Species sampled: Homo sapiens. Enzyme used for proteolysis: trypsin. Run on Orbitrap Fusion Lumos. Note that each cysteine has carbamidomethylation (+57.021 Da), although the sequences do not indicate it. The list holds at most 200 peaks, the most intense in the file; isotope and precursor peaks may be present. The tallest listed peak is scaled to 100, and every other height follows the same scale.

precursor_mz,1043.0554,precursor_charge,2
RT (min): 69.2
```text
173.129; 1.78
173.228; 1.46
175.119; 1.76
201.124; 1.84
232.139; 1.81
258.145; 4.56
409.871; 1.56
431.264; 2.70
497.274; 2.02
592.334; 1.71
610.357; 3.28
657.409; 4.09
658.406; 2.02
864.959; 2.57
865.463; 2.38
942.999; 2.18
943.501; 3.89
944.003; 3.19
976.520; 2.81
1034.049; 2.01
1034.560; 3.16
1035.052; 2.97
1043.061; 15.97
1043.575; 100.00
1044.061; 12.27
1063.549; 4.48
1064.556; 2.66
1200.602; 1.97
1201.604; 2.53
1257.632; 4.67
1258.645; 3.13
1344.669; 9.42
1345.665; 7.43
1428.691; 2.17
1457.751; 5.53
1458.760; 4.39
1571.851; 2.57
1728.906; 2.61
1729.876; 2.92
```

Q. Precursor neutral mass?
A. (m/z − 1.00728) × 2 = 2084.096 Da.

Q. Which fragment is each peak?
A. 657.409 y(6)+, 976.520 y(9)+ +GFD, 1063.549 y(10)+ +S, 1200.602 y(11)+ +H, 1257.632 y(12)+ +G, 1344.669 y(13)+ +S, 1457.751 y(14)+ +L, 1728.906 y(17)+ +GTL, 864.959 y(17)++, 942.999 y(19)++ +GV, 201.124 b(2)+ +SI, 258.145 b(3)+ +G, 1428.691 b(15)+, 497.274 b(6)-H2O+, 610.357 b(7)-H2O+, 173.129 a(2)+, 1034.049 prec-H2O++, 1034.560 prec-NH3++, 1043.061 prec++, 865.463 y(17)++ isotope, 943.501 y(19)++ isotope, 944.003 y(19)++ 2nd isotope, 1064.556 y(10)+ isotope, 1201.604 y(11)+ isotope, 1258.645 y(12)+ isotope, 1345.665 y(13)+ isotope, 1458.760 y(14)+ isotope

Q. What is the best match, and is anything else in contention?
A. SIGVGTLLSGHSGFDRPSAVK (confidence 0.99)

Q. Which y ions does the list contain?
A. y6, y9, y10, y11, y12, y13, y14, y17 and y19.

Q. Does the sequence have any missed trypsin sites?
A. None present.

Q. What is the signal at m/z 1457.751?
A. The peak at m/z 1457.751 belongs to y(14)+, i.e. the last 14 residues (LSGHSGFDRPSAVK), charge 1+.

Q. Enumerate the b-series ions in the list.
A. b2, b3 and b15.